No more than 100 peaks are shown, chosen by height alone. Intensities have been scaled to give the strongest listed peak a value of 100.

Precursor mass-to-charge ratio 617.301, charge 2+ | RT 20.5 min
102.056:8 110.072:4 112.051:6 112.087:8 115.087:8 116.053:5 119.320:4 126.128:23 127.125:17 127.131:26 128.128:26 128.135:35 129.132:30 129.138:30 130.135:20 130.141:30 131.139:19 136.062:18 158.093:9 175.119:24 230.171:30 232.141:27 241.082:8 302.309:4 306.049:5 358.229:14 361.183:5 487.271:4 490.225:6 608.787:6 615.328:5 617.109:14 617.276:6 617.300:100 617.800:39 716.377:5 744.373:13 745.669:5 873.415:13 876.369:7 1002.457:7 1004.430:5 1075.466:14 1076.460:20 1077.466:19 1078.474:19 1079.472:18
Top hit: (tmt)-QEQEEEGR [very high, 99%]
Modifications: a TMT 6/10/11-plex tag on the N-terminus | Chemical formula: C46[13C]4H81N14[15N]O21 | Calculated mass: 1232.5836 Da | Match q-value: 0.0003 | Protein: Cytosolic acyl coenzyme A thioester hydrolase (ACOT7, O00154) | Measured neutral mass: 1232.587 Da | Order taken from the database: none
Peak labels: 102.056 [imm. E]; 112.087 [imm. R-NH3]; 126.128 [tag reporter]; 127.125 [tag reporter]; 127.131 [tag reporter]; 128.128 [tag reporter]; 128.135 [tag reporter]; 129.132 [tag reporter]; 129.138 [tag reporter]; 130.135 [tag reporter]; 130.141 [tag reporter]; 131.139 [tag reporter]; 158.093 [y1-NH3]; 175.119 [y1]; 230.171 [cleaved tag]; 232.141 [y2]; 358.229 [b1]; 361.183 [y3]; 487.271 [b2]; 490.225 [y4]; 608.787 [precursor-NH3++]; 615.328 [b3]; 617.300 [precursor++]; 617.800 [precursor++ 13C]; 716.377 [a4]; 744.373 [b4]; 873.415 [b5]; 876.369 [y7]; 1002.457 [b6]

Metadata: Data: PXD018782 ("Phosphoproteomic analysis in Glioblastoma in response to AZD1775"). Sample from Homo sapiens. Enzymatic digestion was performed using trypsin. Method used for fragmentation: HCD.